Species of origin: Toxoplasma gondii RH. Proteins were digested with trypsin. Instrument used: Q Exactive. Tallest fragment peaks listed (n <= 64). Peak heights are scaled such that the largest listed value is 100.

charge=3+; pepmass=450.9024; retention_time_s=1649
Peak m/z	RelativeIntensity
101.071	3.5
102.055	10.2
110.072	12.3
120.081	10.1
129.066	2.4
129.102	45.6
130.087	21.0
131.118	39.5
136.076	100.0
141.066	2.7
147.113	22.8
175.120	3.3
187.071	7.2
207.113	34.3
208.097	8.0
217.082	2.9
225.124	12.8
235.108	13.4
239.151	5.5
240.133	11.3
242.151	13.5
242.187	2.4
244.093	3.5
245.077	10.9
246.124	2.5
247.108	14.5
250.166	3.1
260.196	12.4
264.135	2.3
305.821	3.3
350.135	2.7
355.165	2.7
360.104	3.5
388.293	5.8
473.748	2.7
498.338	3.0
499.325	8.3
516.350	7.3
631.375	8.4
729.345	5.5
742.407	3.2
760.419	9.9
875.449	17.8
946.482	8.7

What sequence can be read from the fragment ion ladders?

Neutral precursor mass: 1349.685 Da, from m/z 450.9024 at charge 3+.

Starting from water plus a proton (19.018), the y series reads from the C-terminus:
y1 147.113: +128.095 = K
y2 260.196: +113.083 = L/I
y3 388.293: +128.097 = K
y4 516.350: +128.057 = Q
y5 631.375: +115.025 = D
y6 760.419: +129.044 = E
y7 875.449: +115.030 = D
y8 946.482: +71.033 = A
From the last y ion to the intact peptide (MH+): 404.21 = a stretch of undetermined residues

From these steps alone: <gap 404.21>ADEDQKLK. Leu and Ile weigh the same, so both are written L.

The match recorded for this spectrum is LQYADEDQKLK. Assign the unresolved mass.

LQY weighs 404.206, for the gap of 404.21.
The whole peptide comes to 1349.683 Da, against 1349.685 measured.

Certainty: 0.99
Ion assignments: Imm-Q (101.07), Imm-E (102.06), y1-18 (129.10), y1-17 (130.09), Imm-Y (136.08), y1 (147.11), int AD (187.07), int YA-28 (207.11), int DE-28 (217.08), b2-17 (225.12), int YA (235.11), b2 (242.15), y2-18 (242.19), int DQ (244.09), int DE (245.08), y4-17^2 (250.17), y2 (260.20), int YAD (350.14), int DED (360.10), y3 (388.29), y8^2 (473.75), y4-18 (498.34), y4-17 (499.33), y4 (516.35), y5 (631.38), y6-18 (742.41), y6 (760.42), y7 (875.45), y8 (946.48)